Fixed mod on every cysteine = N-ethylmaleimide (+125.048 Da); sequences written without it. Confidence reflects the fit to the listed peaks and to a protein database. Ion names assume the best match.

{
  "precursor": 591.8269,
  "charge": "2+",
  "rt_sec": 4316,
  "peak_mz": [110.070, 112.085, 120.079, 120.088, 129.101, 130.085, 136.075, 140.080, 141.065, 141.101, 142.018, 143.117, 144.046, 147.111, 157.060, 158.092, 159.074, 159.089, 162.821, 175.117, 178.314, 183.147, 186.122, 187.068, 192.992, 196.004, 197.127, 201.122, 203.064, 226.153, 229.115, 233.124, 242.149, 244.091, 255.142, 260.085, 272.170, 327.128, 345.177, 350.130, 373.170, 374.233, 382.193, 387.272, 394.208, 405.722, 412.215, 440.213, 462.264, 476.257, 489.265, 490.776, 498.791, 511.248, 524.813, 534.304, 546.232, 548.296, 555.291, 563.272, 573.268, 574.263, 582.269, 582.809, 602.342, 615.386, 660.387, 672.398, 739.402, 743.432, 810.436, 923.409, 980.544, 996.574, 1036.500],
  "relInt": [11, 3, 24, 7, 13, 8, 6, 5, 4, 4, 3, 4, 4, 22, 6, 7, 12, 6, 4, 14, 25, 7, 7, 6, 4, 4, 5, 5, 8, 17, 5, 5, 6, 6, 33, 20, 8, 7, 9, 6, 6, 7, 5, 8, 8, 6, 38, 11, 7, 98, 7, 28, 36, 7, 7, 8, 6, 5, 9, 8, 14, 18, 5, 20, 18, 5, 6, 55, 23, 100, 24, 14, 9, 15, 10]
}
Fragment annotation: {"y1 +R": 175.117, "y3 +VL": 387.272, "y5 +LD": 615.386, "y6 +G": 672.398, "y7 +A": 743.432, "y10 +GT(-18.01)I": 996.574, "y10^2": 498.791, "y11^2 +A": 534.304, "b2 +DA": 187.068, "b3 +G": 244.091, "b4 +T(-18.01)": 327.128, "b5 +I": 440.213, "b6 +A": 511.248, "y1-NH3": 158.092, "a2": 159.074, "a5": 412.215, "precursor-H2O^2": 582.809, "IAG internal": 242.149, "imm R-NH3": 112.085}
Putative IDs:
1. DAGT(-18.01)IAGLDVLR (probable, 85%)
Modifications: dehydration on T4; Calculated monoisotopic mass: 1181.6404 Da; Precursor error: -1.0 ppm; Cleavages seen: 9 of 11; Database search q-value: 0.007; Measured neutral mass: 1181.639 Da; Order taken from the database: L8-D9, V10-L11

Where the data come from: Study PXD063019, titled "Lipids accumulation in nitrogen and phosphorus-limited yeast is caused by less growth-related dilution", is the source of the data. Species listed for the study: Yarrowia lipolytica and Rhodotorula toruloides. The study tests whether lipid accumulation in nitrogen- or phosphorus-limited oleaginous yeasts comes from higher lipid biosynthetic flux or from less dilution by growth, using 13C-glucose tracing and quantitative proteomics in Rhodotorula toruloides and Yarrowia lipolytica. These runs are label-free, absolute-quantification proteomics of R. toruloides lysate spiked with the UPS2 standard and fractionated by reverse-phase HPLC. Sample details: strain: IFO0880; material: cells; method: label-free data-dependent acquisition, Orbitrap Fusion Lumos. Proteins were cut into peptides with trypsin. Which fragmentation method? HCD.